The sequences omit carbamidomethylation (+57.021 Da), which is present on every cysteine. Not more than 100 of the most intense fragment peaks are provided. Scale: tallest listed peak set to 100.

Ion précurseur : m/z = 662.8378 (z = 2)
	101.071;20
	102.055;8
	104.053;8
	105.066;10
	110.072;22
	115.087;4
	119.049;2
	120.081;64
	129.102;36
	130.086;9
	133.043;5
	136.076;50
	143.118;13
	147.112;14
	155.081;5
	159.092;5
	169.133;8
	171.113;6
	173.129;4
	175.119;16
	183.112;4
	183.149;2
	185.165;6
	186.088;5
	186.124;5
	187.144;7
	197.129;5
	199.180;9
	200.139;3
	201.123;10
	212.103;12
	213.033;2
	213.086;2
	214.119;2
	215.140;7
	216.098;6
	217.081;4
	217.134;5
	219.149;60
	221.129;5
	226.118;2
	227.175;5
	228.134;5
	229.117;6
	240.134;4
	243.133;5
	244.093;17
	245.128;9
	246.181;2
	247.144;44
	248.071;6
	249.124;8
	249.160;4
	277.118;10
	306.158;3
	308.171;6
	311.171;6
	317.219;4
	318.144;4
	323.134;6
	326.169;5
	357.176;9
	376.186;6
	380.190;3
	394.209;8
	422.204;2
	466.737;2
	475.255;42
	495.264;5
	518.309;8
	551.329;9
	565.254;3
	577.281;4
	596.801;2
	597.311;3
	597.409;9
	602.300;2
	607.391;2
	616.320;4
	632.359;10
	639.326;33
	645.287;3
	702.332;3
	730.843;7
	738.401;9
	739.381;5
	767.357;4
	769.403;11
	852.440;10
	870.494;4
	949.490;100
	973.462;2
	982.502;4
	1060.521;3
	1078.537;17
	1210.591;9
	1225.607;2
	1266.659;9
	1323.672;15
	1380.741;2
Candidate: VFEPNVYGLMR 0.99
Modified residues: none
Calculated monoisotopic mass: 1323.6645 Da
Matched intensity: 53%
Cleavages seen: 8 of 10
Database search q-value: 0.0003
Observed mass: 1323.661 Da
Fragment annotation: 175.119 [y1]; 306.158 [y2]; 639.326 [y5]; 738.401 [y6]; 852.440 [y7]; 949.490 [y8]; 475.255 [y8++]; 1078.537 [y9]; 1225.607 [y10]; 247.144 [b2]; 376.186 [b3]; 466.737 [y8-NH3++]; 1060.521 [y9-H2O]; 219.149 [a2]; 143.118 [internal-GL-CO]; 171.113 [internal-GL]; 186.124 [internal-NV-CO]; 212.103 [internal-PN]; 214.119 [internal-NV]; 249.124 [internal-FE-CO]; 277.118 [internal-FE]; 311.171 [internal-PNV]; 102.055 [immonium E]; 104.053 [immonium M]; 120.081 [immonium F]; 136.076 [immonium Y]

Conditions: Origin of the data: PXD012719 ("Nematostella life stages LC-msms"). The material is from Nematostella vectensis. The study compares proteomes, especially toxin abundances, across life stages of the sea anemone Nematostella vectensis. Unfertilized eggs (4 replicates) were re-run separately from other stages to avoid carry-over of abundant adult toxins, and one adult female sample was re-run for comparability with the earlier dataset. The proteins underwent trypsin digestion. Instrument | Q Exactive. Where isotope peaks gave a fragment's charge, it was converted to its singly charged m/z.